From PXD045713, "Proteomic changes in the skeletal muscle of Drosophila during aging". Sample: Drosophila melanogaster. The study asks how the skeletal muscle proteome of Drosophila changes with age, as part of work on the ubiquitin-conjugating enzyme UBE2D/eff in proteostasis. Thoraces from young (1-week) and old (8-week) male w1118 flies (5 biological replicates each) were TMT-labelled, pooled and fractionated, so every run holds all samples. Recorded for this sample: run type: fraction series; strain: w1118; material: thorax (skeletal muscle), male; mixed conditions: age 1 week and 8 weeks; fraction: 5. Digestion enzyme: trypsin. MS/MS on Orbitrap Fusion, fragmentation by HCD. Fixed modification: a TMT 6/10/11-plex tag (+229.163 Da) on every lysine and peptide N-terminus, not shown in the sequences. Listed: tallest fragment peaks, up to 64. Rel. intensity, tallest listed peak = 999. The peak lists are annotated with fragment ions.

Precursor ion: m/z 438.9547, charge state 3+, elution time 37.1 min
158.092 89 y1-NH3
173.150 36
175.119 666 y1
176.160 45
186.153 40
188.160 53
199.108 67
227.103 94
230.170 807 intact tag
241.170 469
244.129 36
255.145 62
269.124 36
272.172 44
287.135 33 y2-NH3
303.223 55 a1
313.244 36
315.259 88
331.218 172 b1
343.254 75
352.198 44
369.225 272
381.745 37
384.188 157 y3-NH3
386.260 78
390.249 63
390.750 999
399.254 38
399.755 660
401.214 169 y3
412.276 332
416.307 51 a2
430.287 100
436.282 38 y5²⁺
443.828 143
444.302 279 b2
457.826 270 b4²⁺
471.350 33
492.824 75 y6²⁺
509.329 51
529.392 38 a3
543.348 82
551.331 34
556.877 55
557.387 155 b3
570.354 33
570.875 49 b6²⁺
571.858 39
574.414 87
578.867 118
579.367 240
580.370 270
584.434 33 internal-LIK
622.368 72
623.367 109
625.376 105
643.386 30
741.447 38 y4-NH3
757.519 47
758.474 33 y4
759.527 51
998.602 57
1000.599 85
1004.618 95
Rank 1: TLIKPER (99%)
Monoisotopic mass: 1313.8437 Da | Mass error: -1.1 ppm | Share of listed intensity explained: 36% | Cleavages seen: 5 of 6 | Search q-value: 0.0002 | Taxon: Drosophila melanogaster | Observed mass: 1313.842 Da | Order not fixed by the main ion series: P5-E6